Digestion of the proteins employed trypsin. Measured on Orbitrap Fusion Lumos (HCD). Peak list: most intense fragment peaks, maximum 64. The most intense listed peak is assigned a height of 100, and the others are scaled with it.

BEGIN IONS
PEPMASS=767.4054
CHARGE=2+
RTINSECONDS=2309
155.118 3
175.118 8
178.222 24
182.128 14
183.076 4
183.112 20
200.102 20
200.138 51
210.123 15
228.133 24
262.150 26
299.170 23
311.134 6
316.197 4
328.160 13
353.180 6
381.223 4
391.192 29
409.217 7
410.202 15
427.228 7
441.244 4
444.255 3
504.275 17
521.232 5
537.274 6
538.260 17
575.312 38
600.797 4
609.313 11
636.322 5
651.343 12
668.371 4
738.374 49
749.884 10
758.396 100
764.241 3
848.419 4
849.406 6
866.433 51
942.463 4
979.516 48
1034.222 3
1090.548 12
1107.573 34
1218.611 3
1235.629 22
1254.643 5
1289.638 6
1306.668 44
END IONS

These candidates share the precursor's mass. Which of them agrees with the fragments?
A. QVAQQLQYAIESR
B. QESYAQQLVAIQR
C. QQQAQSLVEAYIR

The peptide is QVAQQLQYAIESR (A). Ion matches (b and y): 15 for A, 1 for B and 3 for C.

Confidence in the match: 99%
Fragment matches:
m/z 175.118: y1
m/z 262.150: y2
m/z 391.192: y3
m/z 504.275: y4
m/z 575.312: y5
m/z 738.374: y6
m/z 866.433: y7
m/z 979.516: y8
m/z 1107.573: y9
m/z 1235.629: y10
m/z 1306.668: y11
m/z 228.133: b2
m/z 299.170: b3
m/z 427.228: b4
m/z 668.371: b6
m/z 848.419: y7-H2O
m/z 849.406: y7-NH3
m/z 1090.548: y9-NH3
m/z 1218.611: y10-NH3
m/z 609.313: y10-H2O++
m/z 1289.638: y11-NH3
m/z 210.123: b2-H2O
m/z 409.217: b4-H2O
m/z 410.202: b4-NH3
m/z 537.274: b5-H2O
m/z 538.260: b5-NH3
m/z 651.343: b6-NH3
m/z 942.463: b8-NH3
m/z 1254.643: b11-H2O
m/z 200.138: a2
m/z 758.396: prec-H2O++
m/z 200.102: int(AQ)
m/z 328.160: int(AQQ)
m/z 441.244: int(AQQL)